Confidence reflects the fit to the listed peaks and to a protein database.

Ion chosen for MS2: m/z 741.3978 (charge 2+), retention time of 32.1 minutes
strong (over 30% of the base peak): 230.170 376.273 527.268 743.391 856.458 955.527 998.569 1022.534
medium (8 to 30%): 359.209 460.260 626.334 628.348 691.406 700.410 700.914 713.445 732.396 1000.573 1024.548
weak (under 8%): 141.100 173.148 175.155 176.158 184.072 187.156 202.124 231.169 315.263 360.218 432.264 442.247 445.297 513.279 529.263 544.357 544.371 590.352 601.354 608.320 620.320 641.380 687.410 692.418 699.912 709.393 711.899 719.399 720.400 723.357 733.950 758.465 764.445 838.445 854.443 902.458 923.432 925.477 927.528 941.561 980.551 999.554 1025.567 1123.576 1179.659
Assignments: 230.170 is cleaved tag, 359.209 is b1, 376.273 is y1, 432.264 is a2, 442.247 is b2-H2O, 460.260 is b2, 527.268 is y2, 608.320 is y3-H2O, 626.334 is y3, 628.348 is b4, 723.357 is y4-H2O, 732.396 is p-H2O++, 838.445 is b6-H2O, 854.443 is y5, 856.458 is b6, 925.477 is y6, 927.528 is a7, 955.527 is b7, 1022.534 is y7, 1123.576 is y8
Candidate peptides: {"[TMT6plex]-ETPAIDVC[Trioxidation]K[TMT6plex]": "90%"}
Modifications: a TMT 6/10/11-plex tag on the N-terminus, trioxidation on C8 and a TMT 6/10/11-plex tag on K9; Precursor mass error: -2.6 ppm; Matched intensity: 58%; Bond coverage: 7 of 8

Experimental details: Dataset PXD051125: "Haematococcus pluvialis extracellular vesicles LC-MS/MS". Conditions of this sample: organism: Haematococcus pluvialis; material: extracellular vesicles from culture medium; treatment: high light (350 µmol/m2/s) and sodium acetate (45 mM) stress; extract: exosome protein extraction kit, tryptic peptides; method: TMT labelling, HPLC fractionation, LC-MS/MS. Protease used: trypsin.